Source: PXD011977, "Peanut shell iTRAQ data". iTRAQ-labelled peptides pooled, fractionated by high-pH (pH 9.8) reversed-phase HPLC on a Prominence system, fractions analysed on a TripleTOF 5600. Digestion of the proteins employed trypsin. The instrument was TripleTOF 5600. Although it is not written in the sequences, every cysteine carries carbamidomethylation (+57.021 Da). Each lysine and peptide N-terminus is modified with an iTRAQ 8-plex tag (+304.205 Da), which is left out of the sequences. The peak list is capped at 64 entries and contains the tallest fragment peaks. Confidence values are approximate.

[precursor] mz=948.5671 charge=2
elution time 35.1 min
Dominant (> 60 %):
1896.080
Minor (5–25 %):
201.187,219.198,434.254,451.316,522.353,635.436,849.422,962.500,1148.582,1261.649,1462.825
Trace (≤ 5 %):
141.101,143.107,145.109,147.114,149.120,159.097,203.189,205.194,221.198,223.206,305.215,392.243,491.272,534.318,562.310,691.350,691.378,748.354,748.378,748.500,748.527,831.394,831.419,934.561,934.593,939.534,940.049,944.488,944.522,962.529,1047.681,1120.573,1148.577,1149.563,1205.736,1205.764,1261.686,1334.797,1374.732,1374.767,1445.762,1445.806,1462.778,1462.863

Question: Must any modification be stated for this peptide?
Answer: No reportable modification.

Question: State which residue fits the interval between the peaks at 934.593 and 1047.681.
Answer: Difference 113.088, in line with leucine or isoleucine (L/I) (residue mass 113.084).

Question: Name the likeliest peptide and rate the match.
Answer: EGAEGTIWLLAK
How sure: 99%
Close rivals: n/a

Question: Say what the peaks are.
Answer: 434.254 b1, 451.316 y1, 491.272 b2, 522.353 y2, 534.318 a3, 562.310 b3, 635.436 y3, 691.350 b4, 748.378 b5, 748.527 y4, 831.419 b6-H2O, 849.422 b6, 934.593 y5, 939.534 parent-H2O++, 940.049 parent-NH3++, 944.488 b7-H2O, 962.500 b7, 1047.681 y6, 1148.582 b8, 1205.764 y8, 1261.686 b9, 1334.797 y9, 1374.767 b10, 1445.806 b11, 1462.863 y11